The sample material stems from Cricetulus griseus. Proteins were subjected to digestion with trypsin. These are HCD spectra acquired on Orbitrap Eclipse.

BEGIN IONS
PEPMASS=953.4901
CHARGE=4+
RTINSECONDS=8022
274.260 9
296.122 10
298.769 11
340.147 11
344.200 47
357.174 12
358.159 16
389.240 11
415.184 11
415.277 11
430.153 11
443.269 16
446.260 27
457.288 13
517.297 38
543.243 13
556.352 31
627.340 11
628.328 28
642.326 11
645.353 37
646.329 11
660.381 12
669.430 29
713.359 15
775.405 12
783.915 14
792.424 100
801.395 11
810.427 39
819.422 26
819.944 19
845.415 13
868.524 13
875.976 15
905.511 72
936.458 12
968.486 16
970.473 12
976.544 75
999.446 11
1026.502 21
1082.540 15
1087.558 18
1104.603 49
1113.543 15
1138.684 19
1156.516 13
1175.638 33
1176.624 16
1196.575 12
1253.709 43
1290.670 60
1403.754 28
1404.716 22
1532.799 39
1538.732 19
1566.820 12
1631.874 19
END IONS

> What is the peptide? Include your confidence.
MLVVLLQANRDPDTAIDDAQVELDAQALFQAGELK, high

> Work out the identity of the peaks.
* 389.240 = y(3)
* 446.260 = y(4)
* 517.297 = y(5)
* 645.353 = y(6)
* 792.424 = y(7)
* 905.511 = y(8)
* 976.544 = y(9)
* 1104.603 = y(10)
* 1175.638 = y(11)
* 1290.670 = y(12)
* 1403.754 = y(13)
* 1532.799 = y(14)
* 1631.874 = y(15)
* 1087.558 = y(20)++
* 344.200 = b(3)
* 443.269 = b(4)
* 556.352 = b(5)
* 669.430 = b(6)
* 868.524 = b(8)
* 1138.684 = b(10)
* 1253.709 = b(11)
* 1566.820 = b(14)
* 783.915 = b(14)++
* 819.422 = b(15)++
* 875.976 = b(16)++
* 627.340 = y(6)-H2O
* 628.328 = y(6)-NH3
* 775.405 = y(7)-NH3
* 810.427 = b(15)-H2O++
* 340.147 = int ELD-H2O
* 357.174 = int QVE
* 358.159 = int ELD
* 415.184 = int AIDD
* 430.153 = int DDAQ

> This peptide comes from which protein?
Annexin (H671_1g1311, A0A061IML2), residues 296 to 330; the same sequence is also encoded elsewhere (other genes: 1).

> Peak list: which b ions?
b3, b4, b5, b6, b8, b10, b11, b14, b15 and b16.